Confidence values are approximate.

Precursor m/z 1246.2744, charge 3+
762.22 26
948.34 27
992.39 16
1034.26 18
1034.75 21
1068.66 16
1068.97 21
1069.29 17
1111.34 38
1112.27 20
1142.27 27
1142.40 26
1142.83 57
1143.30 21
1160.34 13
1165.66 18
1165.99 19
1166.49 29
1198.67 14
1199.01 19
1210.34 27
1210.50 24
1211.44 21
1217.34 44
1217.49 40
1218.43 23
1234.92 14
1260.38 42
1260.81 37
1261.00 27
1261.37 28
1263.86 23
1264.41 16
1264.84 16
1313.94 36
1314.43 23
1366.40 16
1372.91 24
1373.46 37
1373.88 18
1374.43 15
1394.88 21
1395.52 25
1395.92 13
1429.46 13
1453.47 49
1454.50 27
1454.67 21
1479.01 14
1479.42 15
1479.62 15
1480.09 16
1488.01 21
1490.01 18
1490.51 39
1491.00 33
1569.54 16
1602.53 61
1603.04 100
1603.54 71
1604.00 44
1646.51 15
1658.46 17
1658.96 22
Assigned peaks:
y6: 762.22
y8: 948.34
b9: 992.39
b19^2: 1034.75
y29^3: 1068.97
y9: 1111.34
y9 iso1: 1112.27
b21^2: 1142.83
y31^3: 1165.99
y32^3: 1199.01
y10: 1210.34
b11: 1217.34
y23^2: 1260.38
b24^2: 1263.86
b25^2: 1313.94
b12: 1314.43
y12: 1366.40
y25^2: 1373.46
b26^2: 1395.52
y13: 1453.47
y13 iso1: 1454.50
b28^2: 1488.01
y27^2: 1490.01
y29^2: 1603.04
b31^2: 1646.51
Best candidate: AAVYQPQPHPQPPPYGHCVTDSGVVYSVGMQWLK
Confidence: 90%
Mass error: +1.3 ppm | Explained intensity: 45% | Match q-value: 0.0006 | Species: Homo sapiens | Neutral mass: 3735.801 Da

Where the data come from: The sample is from Homo sapiens. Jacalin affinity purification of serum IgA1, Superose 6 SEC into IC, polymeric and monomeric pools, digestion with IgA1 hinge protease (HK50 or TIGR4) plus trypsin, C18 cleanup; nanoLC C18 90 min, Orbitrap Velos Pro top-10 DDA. Digest: trypsin. MS/MS on LTQ Orbitrap Velos, fragmentation by CID. Expect fragment mass errors of up to 0.5 m/z.